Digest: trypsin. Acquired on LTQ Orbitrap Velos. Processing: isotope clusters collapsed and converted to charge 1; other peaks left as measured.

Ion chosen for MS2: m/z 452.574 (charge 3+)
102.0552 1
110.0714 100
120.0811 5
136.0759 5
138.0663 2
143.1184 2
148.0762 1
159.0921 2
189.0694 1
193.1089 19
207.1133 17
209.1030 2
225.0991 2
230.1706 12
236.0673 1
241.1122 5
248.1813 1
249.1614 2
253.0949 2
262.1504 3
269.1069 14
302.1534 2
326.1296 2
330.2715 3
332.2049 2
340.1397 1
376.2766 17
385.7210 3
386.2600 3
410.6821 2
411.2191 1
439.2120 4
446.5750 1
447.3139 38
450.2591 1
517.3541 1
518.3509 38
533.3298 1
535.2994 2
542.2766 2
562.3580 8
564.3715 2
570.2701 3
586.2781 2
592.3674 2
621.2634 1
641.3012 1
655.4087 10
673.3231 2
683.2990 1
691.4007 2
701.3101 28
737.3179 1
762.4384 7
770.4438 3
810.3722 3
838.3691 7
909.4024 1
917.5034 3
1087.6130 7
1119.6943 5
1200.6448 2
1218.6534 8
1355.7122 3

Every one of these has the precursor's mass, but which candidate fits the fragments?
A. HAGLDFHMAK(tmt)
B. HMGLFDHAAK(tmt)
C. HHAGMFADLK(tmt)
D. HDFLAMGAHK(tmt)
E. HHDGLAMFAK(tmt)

Result: B, HMGLFDHAAK(tmt). Ion types: b and y; matched: 6 for A, 16 for B, 3 for C, 3 for D and 5 for E.

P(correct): 0.99
Matched peaks:
| m/z | ion |
|---|---|
| 110.0714 | immonium H |
| 447.3139 | y2 |
| 518.3509 | y3 |
| 701.3101 | b6 |
| 376.2766 | y1 |
| 269.1069 | b2 |
| 230.1706 | whole tag |
| 655.4087 | y4 |
| 1218.6534 | y9 |
| 838.3691 | b7 |
| 1087.6130 | y8 |
| 120.0811 | immonium F |
| 241.1122 | a2 |
| 439.2120 | b4 |
| 1355.7122 | precursor |
| 810.3722 | a7 |
| 770.4438 | y5 |
| 917.5034 | y6 |
| 385.7210 | y5^2+ |
| 302.1534 | int(MGL) |
| 410.6821 | b7-H2O^2+ |
| 326.1296 | b3 |
| 535.2994 | y8-H2O^2+ |
| 253.0949 | int(DH) |
| 209.1030 | int(HA) |
| 586.2781 | b5 |
| 1200.6448 | y9-H2O |
| 225.0991 | int(DH-CO) |
| 411.2191 | a4 |
| 909.4024 | b8 |
| 189.0694 | int(MG) |
| 683.2990 | b6-H2O |
| 446.5750 | precursor-H2O^3+ |